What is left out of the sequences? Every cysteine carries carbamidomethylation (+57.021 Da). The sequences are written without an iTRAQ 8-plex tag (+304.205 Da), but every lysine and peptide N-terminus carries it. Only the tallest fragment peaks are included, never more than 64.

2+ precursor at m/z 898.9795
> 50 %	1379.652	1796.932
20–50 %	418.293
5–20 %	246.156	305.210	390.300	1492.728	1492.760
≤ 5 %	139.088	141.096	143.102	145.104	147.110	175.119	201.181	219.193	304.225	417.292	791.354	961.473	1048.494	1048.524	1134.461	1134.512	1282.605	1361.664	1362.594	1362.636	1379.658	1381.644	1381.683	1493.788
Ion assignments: 418.293: b(1) | 246.156: y(2) | 305.210: tag ion | 390.300: a(1) | 1361.664: y(13)-H2O | 175.119: y(1) | 1362.636: y(13)-NH3 | 1048.494: y(10) | 961.473: y(9) | 1379.658: y(13) | 1282.605: y(12) | 791.354: y(7)
Top candidate: IPSFSGLNQSTDAR
Confidence: very high
Theoretical neutral mass: 1795.9371 Da
Mass error: +4.1 ppm
Intensity explained: 29%
Backbone bonds with an ion: 7 of 13
Organism: Arachis hypogaea

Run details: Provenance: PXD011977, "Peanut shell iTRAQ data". The sample was obtained from Arachis hypogaea. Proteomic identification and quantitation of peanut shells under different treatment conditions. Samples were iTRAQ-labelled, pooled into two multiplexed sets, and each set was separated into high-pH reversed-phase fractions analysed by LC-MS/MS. Conditions of this sample: run type: fraction series; material: shell; extract: high-pH reversed-phase peptide fraction; itraq channels: mixed treatment conditions. The digest was prepared with trypsin. Data acquired on TripleTOF 5600.